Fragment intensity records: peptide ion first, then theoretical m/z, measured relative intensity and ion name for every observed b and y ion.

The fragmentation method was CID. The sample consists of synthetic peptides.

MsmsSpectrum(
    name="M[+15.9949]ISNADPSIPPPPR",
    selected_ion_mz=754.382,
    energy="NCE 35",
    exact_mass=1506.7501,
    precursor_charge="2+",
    mz_values=[261.127, 272.172, 348.159, 369.224, 382.227, 462.202, 466.277, 488.267, 533.239, 563.330, 624.323, 648.266, 676.414, 680.865, 745.319, 763.446, 832.351, 860.499, 945.435, 975.526, 1042.487, 1046.563, 1139.540, 1160.606, 1236.593, 1247.638, 1333.646, 1360.722],
    intensity_values=[1, 1, 1, 1, 1, 1, 3, 1, 4, 100, 1, 10, 1, 1, 7, 1, 1, 14, 71, 5, 2, 2, 1, 1, 1, 3, 1, 1],
    label=["b2", "y2", "b3", "y3", "y7(2+)", "b4", "y4", "y9(2+)", "b5", "y5", "y12(2+)", "b6", "y6", "y13(2+)", "b7", "y7", "b8", "y8", "b9", "y9", "b10", "y10", "b11", "y11", "b12", "y12", "b13", "y13"]
)

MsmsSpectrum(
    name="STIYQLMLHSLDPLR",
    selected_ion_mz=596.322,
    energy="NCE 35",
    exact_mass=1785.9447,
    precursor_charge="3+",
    mz_values=[175.119, 189.087, 193.132, 250.645, 288.203, 302.171, 307.187, 385.256, 419.233, 465.234, 475.775, 500.283, 541.295, 544.284, 587.800, 593.293, 597.837, 613.367, 644.342, 661.866, 700.399, 701.855, 706.377, 743.398, 750.382, 806.924, 837.417, 837.458, 850.464, 950.502, 950.542, 1081.582, 1087.560, 1174.593, 1194.666, 1402.703, 1499.756],
    intensity_values=[1, 3, 1, 1, 1, 2, 1, 18, 7, 3, 7, 29, 18, 4, 7, 1, 1, 2, 14, 21, 6, 6, 4, 100, 1, 1, 2, 2, 1, 2, 2, 1, 1, 2, 1, 1, 1],
    label=["y1", "b2", "y3(2+)", "y4(2+)", "y2", "b3", "y5(2+)", "y3", "y7(2+)", "b4", "y8(2+)", "y4", "y9(2+)", "b9(2+)", "b10(2+)", "b5", "y10(2+)", "y5", "b11(2+)", "y11(2+)", "y6", "b12(2+)", "b6", "y12(2+)", "b13(2+)", "b14(2+)", "b7", "y7", "y14(2+)", "b8", "y8", "y9", "b9", "b10", "y10", "b12", "b13"]
)

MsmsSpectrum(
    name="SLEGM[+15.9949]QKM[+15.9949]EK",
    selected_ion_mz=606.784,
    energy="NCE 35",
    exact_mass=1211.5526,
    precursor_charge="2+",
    mz_values=[201.123, 276.155, 330.166, 340.176, 387.187, 413.694, 423.191, 442.204, 469.210, 506.726, 533.731, 534.223, 551.286, 563.268, 662.281, 679.344, 790.376, 826.380, 883.401, 937.412, 1012.444, 1066.454, 1125.528],
    intensity_values=[22, 13, 12, 6, 5, 9, 29, 95, 7, 100, 26, 27, 22, 35, 15, 19, 10, 10, 76, 16, 34, 51, 1],
    label=["b2", "y2", "b3", "y5(2+)", "b4", "y6(2+)", "y3", "y7(2+)", "b8(2+)", "y8(2+)", "b9(2+)", "b5", "y4", "y9(2+)", "b6", "y5", "b7", "y6", "y7", "b8", "y8", "b9", "y9"]
)

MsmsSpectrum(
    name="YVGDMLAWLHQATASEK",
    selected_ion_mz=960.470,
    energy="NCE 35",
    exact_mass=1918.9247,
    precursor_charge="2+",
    mz_values=[276.155, 320.160, 363.187, 434.225, 435.187, 436.217, 492.759, 535.272, 566.228, 585.799, 593.789, 606.309, 621.317, 677.859, 679.312, 693.337, 734.368, 743.380, 750.349, 779.380, 800.893, 829.404, 871.427, 878.938, 887.417, 936.428, 984.511, 1049.512, 1170.590, 1186.571, 1241.627, 1314.630, 1354.711, 1385.667, 1485.752, 1486.715, 1557.752, 1600.779, 1644.784, 1657.800, 1756.869, 1773.827],
    intensity_values=[1, 1, 8, 5, 5, 1, 1, 12, 3, 3, 1, 19, 3, 4, 7, 1, 27, 30, 14, 2, 9, 44, 92, 11, 4, 19, 65, 20, 100, 24, 81, 19, 25, 18, 9, 10, 14, 2, 4, 7, 1, 6],
    label=["y2", "b3", "y3", "y4", "b4", "y8(2+)", "y9(2+)", "y5", "b5", "y10(2+)", "b10(2+)", "y6", "y11(2+)", "y12(2+)", "b6", "b12(2+)", "y7", "y13(2+)", "b7", "b14(2+)", "y14(2+)", "y15(2+)", "y8", "y16(2+)", "b16(2+)", "b8", "y9", "b9", "y10", "b10", "y11", "b11", "y12", "b12", "y13", "b13", "b14", "y14", "b15", "y15", "y16", "b16"]
)

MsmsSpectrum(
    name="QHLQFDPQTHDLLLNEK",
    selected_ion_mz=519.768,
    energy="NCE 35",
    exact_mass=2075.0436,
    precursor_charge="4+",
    mz_values=[147.113, 190.108, 252.145, 254.137, 266.125, 276.155, 327.672, 327.850, 361.533, 365.229, 379.209, 385.185, 390.198, 404.219, 433.711, 436.570, 449.874, 474.912, 487.569, 491.272, 497.741, 503.282, 507.267, 525.263, 541.796, 548.265, 566.621, 604.316, 605.825, 616.366, 616.794, 654.336, 654.351, 674.307, 711.865, 729.451, 730.849, 769.363, 785.399, 787.392, 843.934, 844.477, 849.428, 866.416, 900.955, 905.970, 965.476, 981.536, 1082.584, 1095.522, 1210.643],
    intensity_values=[1, 1, 1, 2, 1, 2, 5, 5, 2, 2, 5, 45, 4, 1, 11, 78, 1, 11, 8, 17, 7, 18, 26, 1, 5, 5, 3, 4, 4, 19, 11, 100, 100, 6, 23, 5, 10, 12, 18, 3, 1, 1, 2, 44, 1, 1, 1, 2, 1, 1, 1],
    label=["y1", "b3(2+)", "y4(2+)", "b4(2+)", "b2", "y2", "b5(2+)", "y8(3+)", "y9(3+)", "y6(2+)", "b3", "b6(2+)", "y3", "y10(3+)", "b7(2+)", "y11(3+)", "b11(3+)", "y12(3+)", "b12(3+)", "y8(2+)", "b8(2+)", "y4", "b4", "b13(3+)", "y9(2+)", "b9(2+)", "y14(3+)", "y15(3+)", "y10(2+)", "y5", "b10(2+)", "b5", "y11(2+)", "b11(2+)", "y12(2+)", "y6", "b12(2+)", "b6", "y13(2+)", "b13(2+)", "b14(2+)", "y7", "y14(2+)", "b7", "b15(2+)", "y15(2+)", "b16(2+)", "y8", "y9", "b9", "y10"]
)